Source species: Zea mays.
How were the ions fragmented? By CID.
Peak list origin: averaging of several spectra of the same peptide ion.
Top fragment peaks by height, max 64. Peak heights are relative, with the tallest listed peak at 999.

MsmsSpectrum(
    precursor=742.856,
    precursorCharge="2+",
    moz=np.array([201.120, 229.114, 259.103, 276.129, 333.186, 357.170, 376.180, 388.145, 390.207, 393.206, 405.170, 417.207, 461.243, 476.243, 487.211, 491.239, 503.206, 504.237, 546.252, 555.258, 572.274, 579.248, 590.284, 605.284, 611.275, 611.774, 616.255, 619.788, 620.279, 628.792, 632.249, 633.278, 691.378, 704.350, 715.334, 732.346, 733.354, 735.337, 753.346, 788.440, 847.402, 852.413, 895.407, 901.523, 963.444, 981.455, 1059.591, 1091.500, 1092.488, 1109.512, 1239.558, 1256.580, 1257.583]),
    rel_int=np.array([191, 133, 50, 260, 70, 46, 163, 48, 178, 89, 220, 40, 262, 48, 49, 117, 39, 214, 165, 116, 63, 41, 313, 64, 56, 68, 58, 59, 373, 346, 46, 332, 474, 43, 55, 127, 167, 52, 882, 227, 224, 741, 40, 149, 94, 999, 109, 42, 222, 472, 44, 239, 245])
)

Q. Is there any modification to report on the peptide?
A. No, none.

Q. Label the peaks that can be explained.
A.
- y2 +WK, 333.186
- y3 +G, 390.207
- y4 +A, 461.243
- y5 +E, 590.284
- y6 +Y, 753.346
- y7 +V, 852.413
- y8 +E, 981.455
- y9 +Q, 1109.512
- y9++, 555.258
- y10 +F, 1256.580
- y10++, 628.792
- b2 +DI, 229.114
- b3 +F, 376.180
- b4 +Q, 504.237
- b5 +E, 633.278
- b6 +V, 732.346
- b7 +Y, 895.407
- y5-H2O, 572.274
- y6-H2O, 735.337
- y8-H2O, 963.444
- y9-H2O, 1091.500
- y9-NH3, 1092.488
- y9-H2O++, 546.252
- y10-NH3, 1239.558
- y10-H2O++, 619.788
- y10-NH3++, 620.279
- b4-NH3, 487.211
- b5-NH3, 616.255
- a2, 201.120
- a4, 476.243
- a5, 605.284
- a6, 704.350
- internal-FQ, 276.129
- internal-QEV, 357.170
- internal-FQE, 405.170
- y10 iso1, 1257.583

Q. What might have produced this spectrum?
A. DIFQEVYEAGWK (prob. 99%)

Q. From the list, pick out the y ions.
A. y2, y3, y4, y5, y6, y7, y8, y9 and y10.

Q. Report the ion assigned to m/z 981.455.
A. The signal at m/z 981.455 corresponds to y8, namely the last 8 residues (EVYEAGWK), charge 1+.